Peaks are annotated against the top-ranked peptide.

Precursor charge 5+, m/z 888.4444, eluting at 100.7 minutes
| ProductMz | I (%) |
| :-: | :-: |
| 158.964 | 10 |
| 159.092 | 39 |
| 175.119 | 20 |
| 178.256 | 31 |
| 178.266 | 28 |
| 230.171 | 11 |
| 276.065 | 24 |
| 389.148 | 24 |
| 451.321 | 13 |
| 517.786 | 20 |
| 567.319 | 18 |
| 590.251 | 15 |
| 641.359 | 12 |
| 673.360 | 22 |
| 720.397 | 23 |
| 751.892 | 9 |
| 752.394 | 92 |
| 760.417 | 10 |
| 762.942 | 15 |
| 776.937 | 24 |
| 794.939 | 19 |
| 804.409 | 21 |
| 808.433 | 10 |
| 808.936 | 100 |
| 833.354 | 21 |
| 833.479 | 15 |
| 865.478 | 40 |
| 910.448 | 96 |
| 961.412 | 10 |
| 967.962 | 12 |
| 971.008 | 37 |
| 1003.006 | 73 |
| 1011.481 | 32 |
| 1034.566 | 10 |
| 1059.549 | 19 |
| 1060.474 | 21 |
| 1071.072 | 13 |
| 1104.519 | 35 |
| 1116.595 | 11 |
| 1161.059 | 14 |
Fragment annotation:
y1	175.12
y5	590.25
y7	833.35
y8	961.41
y9	1060.47
y11^2	804.41
y13^2	910.45
y14^2	967.96
y15^2	1011.48
y16^2	1104.52
y17^2	1161.06
b6	1034.57
b6^2	517.79
b7^2	567.32
b9^2	673.36
b11^2	752.39
b12^2	808.94
b13^2	865.48
b15^2	1003.01
b16^2	1059.55
b7-NH3	1116.60
internal C(+57.02)D	276.07
internal LC(+57.02)D	389.15
internal DPDK(+304.21)	760.42
Imm-W	159.09
Matches:
#1 (+304.21)-IM(+15.99)RPTDVPDTGLLC(+57.02)DLLWSDPDK(+304.21)DVQGWGENDR: 99%
Mods: a TMTpro tag on the N-terminus, oxidation on M2, carbamidomethylation on C14 and a TMTpro tag on K23 | Elemental formula: C180[13C]14H303N47[15N]4O63S2 | Theoretical neutral mass: 4437.1866 Da | Error: -0.2 ppm | Matched intensity: 75% | Backbone bonds with an ion: 18 of 32 | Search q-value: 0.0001 | From protein: Serine/threonine-protein phosphatase PP1-beta catalytic subunit (Ppp1cb, P62141) | Residues: 188-220 | Protein's organism: Mus musculus | Observed mass: 4437.186 Da

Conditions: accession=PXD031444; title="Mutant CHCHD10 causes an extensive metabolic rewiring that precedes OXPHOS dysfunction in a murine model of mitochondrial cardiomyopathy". The sample material stems from Mus musculus. Recorded for this sample: material: heart. For digestion, trypsin was used. Fragment spectra were generated by HCD and measured on Orbitrap Fusion Lumos.